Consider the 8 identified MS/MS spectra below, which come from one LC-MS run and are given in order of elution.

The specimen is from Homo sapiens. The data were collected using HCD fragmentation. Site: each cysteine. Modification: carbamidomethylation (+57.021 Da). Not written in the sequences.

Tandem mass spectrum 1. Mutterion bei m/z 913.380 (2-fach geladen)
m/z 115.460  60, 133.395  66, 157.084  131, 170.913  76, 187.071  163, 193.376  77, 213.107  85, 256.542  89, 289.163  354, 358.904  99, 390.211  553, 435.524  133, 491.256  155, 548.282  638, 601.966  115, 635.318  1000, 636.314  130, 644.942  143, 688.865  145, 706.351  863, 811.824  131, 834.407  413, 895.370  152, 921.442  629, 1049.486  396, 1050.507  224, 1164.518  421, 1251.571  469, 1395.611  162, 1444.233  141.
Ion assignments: 289.163 [y3], 390.211 [y4], 491.256 [y5], 548.282 [y6], 635.318 [y7], 706.351 [y8], 834.407 [y9], 921.442 [y10], 1049.486 [y11], 1164.518 [y12], 1251.571 [y13], 1395.611 [y15], 187.071 [b2], 811.824 [y17-17^2+]
Matches:
  GEEDGSSDQSQASGTTGGR (confidence 0.99)
Cleavages seen: 13 of 18

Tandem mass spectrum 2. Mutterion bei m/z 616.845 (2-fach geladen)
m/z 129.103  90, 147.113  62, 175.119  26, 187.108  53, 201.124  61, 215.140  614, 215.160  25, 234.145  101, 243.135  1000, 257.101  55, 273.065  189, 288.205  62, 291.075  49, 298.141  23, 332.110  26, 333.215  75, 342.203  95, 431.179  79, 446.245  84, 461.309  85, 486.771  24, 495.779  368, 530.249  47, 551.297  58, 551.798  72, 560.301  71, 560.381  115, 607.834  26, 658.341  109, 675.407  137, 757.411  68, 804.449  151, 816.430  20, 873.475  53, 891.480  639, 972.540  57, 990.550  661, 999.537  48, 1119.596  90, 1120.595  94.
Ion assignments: 147.113 [y1], 234.145 [y2], 333.215 [y3], 461.309 [y4], 560.381 [y5], 675.407 [y6], 804.449 [y7], 891.480 [y8], 446.245 [y8^2+], 990.550 [y9], 495.779 [y9^2+], 1119.596 [y10], 560.301 [y10^2+], 243.135 [b2], 342.203 [b3], 999.537 [b9], 129.103 [y1-18], 873.475 [y8-18], 972.540 [y9-18], 486.771 [y9-18^2+], 551.297 [y10-18^2+], 215.140 [a2], 607.834 [p-18^2+], 187.108 [internal-VS], 332.110 [internal-SED], 431.179 [internal-VSED], 551.798 [y10-18^2+ isotope], 1120.595 [y10 isotope]
Matches:
  LEVSEDVKVSK (confidence 0.99)
Cleavages seen: 10 of 10

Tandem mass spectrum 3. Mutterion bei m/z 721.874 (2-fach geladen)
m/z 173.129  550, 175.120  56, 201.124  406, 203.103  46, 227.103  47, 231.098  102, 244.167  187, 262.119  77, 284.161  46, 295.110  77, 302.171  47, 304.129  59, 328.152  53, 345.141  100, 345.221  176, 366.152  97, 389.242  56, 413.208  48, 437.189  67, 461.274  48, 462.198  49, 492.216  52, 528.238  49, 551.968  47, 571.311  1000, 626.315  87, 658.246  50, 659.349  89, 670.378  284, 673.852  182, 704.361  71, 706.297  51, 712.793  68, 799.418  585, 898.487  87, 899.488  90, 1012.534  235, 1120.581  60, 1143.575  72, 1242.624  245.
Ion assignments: 244.167 [y2], 571.311 [y5], 670.378 [y6], 799.418 [y7], 898.487 [y8], 1012.534 [y9], 1242.624 [y11], 201.124 [b2], 302.171 [b3], 284.161 [b3-18], 413.208 [b4-18], 528.238 [b5-17], 626.315 [b6-18], 173.129 [a2], 203.103 [internal-TQ[Deamidated]-28], 227.103 [internal-PE], 231.098 [internal-TQ[Deamidated]], 328.152 [internal-PET], 345.141 [internal-TQ[Deamidated]N], 899.488 [y8 isotope]
Matches:
  TVTQ[Deamidated]NVEVPETPK (confidence 0.99)
Cleavages seen: 8 of 12

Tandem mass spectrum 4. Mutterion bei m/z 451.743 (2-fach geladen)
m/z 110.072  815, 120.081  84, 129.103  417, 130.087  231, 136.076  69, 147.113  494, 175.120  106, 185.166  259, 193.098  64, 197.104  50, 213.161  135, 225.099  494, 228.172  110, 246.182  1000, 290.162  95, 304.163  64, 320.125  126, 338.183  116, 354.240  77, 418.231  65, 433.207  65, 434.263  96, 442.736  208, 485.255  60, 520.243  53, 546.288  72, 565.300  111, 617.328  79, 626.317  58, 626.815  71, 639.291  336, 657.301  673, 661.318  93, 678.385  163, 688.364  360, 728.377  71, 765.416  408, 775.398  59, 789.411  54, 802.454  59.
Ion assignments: 147.113 [y1], 246.182 [y2], 418.231 [y4], 565.300 [y5], 678.385 [y6], 765.416 [y7], 225.099 [b2], 338.183 [b3], 485.255 [b4], 657.301 [b6], 129.103 [y1-18], 130.087 [y1-17], 228.172 [y2-18], 639.291 [b6-18], 197.104 [a2], 442.736 [p-18^2+], 320.125 [internal-FGD], 433.207 [internal-LFGD], 110.072 [immonium H], 120.081 [immonium F]
Matches:
  HSLFGDVK (confidence 0.99)
Cleavages seen: 6 of 7

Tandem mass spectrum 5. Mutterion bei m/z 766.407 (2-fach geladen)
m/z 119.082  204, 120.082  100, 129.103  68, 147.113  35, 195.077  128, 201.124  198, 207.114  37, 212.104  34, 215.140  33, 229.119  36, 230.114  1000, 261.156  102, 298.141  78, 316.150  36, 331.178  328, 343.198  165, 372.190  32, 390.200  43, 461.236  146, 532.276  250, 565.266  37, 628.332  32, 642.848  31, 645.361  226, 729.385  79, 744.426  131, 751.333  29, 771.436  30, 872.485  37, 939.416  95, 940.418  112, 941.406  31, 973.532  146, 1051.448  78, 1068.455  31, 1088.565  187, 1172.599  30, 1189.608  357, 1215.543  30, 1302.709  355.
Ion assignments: 147.113 [y1], 261.156 [y2], 390.200 [y3], 461.236 [y4], 532.276 [y5], 645.361 [y6], 744.426 [y7], 872.485 [y8], 973.532 [y9], 1088.565 [y10], 1189.608 [y11], 230.114 [b2], 343.198 [b3], 129.103 [y1-18], 372.190 [y3-18], 628.332 [y6-17], 642.848 [y12-18^2+], 212.104 [b2-18], 215.140 [internal-LT]
Matches:
  TQLTDTQVLAAENK (confidence 0.99)
Cleavages seen: 12 of 13

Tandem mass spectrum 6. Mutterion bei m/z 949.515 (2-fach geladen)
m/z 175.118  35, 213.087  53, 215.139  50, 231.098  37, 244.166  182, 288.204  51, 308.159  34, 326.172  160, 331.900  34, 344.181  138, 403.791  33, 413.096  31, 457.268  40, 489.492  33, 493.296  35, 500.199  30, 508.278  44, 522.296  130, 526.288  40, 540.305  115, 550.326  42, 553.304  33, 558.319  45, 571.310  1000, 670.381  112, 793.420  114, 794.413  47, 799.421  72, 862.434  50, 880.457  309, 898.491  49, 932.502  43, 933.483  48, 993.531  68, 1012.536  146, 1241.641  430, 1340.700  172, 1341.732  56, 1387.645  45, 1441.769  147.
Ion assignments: 244.166 [y2], 571.310 [y5], 670.381 [y6], 799.421 [y7], 898.491 [y8], 1012.536 [y9], 1241.641 [y11], 1340.700 [y12], 1441.769 [y13], 231.098 [b2], 344.181 [b3], 457.268 [b4], 558.319 [b5], 553.304 [y5-18], 213.087 [b2-18], 326.172 [b3-18], 540.305 [b5-18], 215.139 [internal-TL]
Matches:
  Q[Deamidated]TLLTVTQNVEVPETPK (confidence 0.99)
Cleavages seen: 11 of 16

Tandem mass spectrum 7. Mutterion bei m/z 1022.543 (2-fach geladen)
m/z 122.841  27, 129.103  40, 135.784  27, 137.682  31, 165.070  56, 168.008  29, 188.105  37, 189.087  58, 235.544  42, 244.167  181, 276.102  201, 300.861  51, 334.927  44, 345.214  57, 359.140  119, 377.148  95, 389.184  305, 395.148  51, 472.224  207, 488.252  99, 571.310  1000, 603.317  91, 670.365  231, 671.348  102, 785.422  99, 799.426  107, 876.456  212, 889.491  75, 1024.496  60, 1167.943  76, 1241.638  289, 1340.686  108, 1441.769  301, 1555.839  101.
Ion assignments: 244.167 [y2], 345.214 [y3], 571.310 [y5], 799.426 [y7], 1241.638 [y11], 1441.769 [y13], 276.102 [b2], 377.148 [b3], 603.317 [b5], 129.103 [y1-18], 359.140 [b3-18], 472.224 [b4-18], 785.422 [b7-18]
Matches:
  M[Oxidation]QTLLTVTQNVEVPETPK (confidence 0.99)
Cleavages seen: 8 of 17

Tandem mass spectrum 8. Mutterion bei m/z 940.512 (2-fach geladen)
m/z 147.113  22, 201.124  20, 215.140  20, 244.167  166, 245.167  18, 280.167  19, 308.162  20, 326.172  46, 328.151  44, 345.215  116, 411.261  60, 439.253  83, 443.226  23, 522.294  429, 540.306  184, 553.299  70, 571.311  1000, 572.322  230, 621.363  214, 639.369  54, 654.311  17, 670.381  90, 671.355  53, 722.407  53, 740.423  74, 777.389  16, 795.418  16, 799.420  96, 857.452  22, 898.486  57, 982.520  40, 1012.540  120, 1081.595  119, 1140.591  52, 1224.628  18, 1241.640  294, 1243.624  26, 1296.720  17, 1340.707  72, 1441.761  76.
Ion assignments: 147.113 [y1], 244.167 [y2], 345.215 [y3], 571.311 [y5], 670.381 [y6], 799.420 [y7], 898.486 [y8], 1012.540 [y9], 1140.591 [y10], 1241.640 [y11], 1340.707 [y12], 1441.761 [y13], 326.172 [b3], 439.253 [b4], 540.306 [b5], 639.369 [b6], 740.423 [b7], 982.520 [b9], 1081.595 [b10], 553.299 [y5-18], 1224.628 [y11-17], 308.162 [b3-18], 522.294 [b5-18], 621.363 [b6-18], 722.407 [b7-18], 411.261 [a4], 201.124 [internal-TV], 215.140 [internal-TL], 328.151 [internal-PET], 443.226 [internal-VTQN]
Matches:
  [Gln->pyro-Glu]-QTLLTVTQNVEVPETPK (confidence 0.99)
Cleavages seen: 13 of 16